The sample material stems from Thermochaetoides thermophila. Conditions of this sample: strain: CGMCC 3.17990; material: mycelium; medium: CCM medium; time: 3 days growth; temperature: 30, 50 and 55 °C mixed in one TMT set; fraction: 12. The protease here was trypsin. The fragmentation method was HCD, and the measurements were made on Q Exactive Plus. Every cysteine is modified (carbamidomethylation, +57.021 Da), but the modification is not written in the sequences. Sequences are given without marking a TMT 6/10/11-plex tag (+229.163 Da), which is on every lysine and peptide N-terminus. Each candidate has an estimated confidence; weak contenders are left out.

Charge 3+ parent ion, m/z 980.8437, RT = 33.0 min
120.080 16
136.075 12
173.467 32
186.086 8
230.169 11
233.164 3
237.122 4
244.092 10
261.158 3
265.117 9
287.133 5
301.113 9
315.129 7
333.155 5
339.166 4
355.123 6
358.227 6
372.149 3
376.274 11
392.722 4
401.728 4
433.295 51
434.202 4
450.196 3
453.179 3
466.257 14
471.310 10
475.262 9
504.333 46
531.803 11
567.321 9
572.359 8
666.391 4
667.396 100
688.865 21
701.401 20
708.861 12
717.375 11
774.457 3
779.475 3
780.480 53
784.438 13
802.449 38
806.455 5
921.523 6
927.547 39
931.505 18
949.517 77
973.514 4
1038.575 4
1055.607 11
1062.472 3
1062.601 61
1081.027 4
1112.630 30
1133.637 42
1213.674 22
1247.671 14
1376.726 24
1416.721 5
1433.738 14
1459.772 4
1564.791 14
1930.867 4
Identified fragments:
376.274,y1
433.295,y2
504.333,y3
667.396,y4
780.480,y5
927.547,y6
1055.607,y7
1112.630,y8
1213.674,y9
358.227,b1
471.310,b2
572.359,b3
701.401,b4
802.449,b5
949.517,b6
1062.601,b7
1133.637,b8
1247.671,b9
1376.726,b10
1433.738,b11
1564.791,b12
1038.575,y7-NH3
784.438,b5-H2O
931.505,b6-H2O
1416.721,b11-NH3
774.457,a5
921.523,a6
186.086,internal AN
233.164,internal FI-CO
237.122,internal YT-CO
244.092,internal NE
261.158,internal FI
265.117,internal YT
287.133,internal TGQ
301.113,internal NEG
315.129,internal ANE
333.155,internal GQF
372.149,internal ANEG
434.202,internal TGQF
450.196,internal YTGQ
453.179,internal GMYT
120.080,imm F
136.075,imm Y
230.169,cleaved tag
Potential peptides:
1. QITETFIANEGMYTGQFIYAGK 99%
Formula: C129[13C]8H208N28[15N]2O39S
Calculated monoisotopic mass: 2939.5145 Da
Precursor error: -1.8 ppm
Matched intensity: 84%
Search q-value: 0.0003
Precursor neutral mass: 2939.509 Da
Stretches of unproven order: none